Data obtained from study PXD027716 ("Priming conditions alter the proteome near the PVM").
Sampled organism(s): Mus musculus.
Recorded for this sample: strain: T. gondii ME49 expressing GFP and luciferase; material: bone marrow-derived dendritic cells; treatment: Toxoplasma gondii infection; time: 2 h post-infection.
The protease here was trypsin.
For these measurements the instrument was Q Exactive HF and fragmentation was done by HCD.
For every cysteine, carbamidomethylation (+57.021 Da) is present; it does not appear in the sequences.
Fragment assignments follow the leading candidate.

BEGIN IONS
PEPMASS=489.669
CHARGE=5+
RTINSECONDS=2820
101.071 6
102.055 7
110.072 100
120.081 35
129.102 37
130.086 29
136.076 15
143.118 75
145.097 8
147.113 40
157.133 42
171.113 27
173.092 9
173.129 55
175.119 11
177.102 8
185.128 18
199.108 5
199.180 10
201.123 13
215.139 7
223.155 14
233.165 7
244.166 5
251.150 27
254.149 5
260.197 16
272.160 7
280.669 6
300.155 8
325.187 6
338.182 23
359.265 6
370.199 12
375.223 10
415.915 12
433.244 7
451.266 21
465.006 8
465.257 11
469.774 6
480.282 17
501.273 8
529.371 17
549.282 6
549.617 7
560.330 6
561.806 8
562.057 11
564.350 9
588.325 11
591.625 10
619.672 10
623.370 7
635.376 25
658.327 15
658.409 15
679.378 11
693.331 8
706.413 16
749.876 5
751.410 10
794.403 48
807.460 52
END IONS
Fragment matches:
ion	m/z
y1+ +K	147.113
y2+ +L	260.197
y3+ +V	359.265
y5+ +GL	529.371
y6+ +E	658.409
y11++	623.370
y11+++	415.915
y16+++	619.672
b2+ +SL	201.123
b3+ +H	338.182
b4+ +L	451.266
b5+ +H	588.325
b17+++	658.327
y1-H2O+	129.102
y1-NH3+	130.086
a2+	173.129
a5+	560.330
LEG internal	300.155
imm. E	102.055
imm. H	110.072
imm. F	120.081
Best hit: SLHLHPETFHHLSHLEGLVLK, confident
Mods: none
Elemental formula: C113H174N32O29
Matched intensity: 43%
Cleavages seen: 11 of 20
Protein: Toll-like receptor 9 (Tlr9, Q9EQU3)
Location: 272-292
Measured neutral mass: 2443.309 Da